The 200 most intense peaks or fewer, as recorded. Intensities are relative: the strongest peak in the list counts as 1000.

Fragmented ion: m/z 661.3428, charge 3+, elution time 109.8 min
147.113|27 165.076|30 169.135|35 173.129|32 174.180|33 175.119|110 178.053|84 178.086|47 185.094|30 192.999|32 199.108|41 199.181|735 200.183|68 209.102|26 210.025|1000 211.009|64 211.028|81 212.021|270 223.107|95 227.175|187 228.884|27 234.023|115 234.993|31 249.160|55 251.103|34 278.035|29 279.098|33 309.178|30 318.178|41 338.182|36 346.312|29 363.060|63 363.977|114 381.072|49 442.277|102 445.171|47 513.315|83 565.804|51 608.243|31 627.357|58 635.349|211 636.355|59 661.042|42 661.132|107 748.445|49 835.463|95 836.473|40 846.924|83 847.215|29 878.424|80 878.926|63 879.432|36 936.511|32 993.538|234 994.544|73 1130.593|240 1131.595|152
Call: LLYDM(+15.99)TVHGTSLPSIYR
Probability: 99%
Formula: C89H140N22O27S; Calculated monoisotopic mass: 1980.9979 Da; Precursor mass error: +4.4 ppm; Matched intensity: 48%; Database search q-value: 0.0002; Order not fixed by the main ion series: Y3-V7, P13-I15
Annotation:
175.119,y1
185.094,internal-PS
199.181,a2
200.183,a2 iso1
227.175,b2
251.103,internal-YD-CO
279.098,internal-YD
309.178,y5-H2O^2
318.178,y5^2
338.182,y2
565.804,y10^2
635.349,y5
636.355,y5 iso1
748.445,y6
835.463,y7
836.473,y7 iso1
878.424,y15^2
878.926,y15^2 iso1
879.432,y15^2 iso2
936.511,y8
993.538,y9
994.544,y9 iso1
1130.593,y10
1131.595,y10 iso1

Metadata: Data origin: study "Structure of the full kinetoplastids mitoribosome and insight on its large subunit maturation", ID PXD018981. The study's record names Leishmania tarentolae and Trypanosoma cruzi cruzi. Cleavage enzyme: trypsin. MS used: Q Exactive.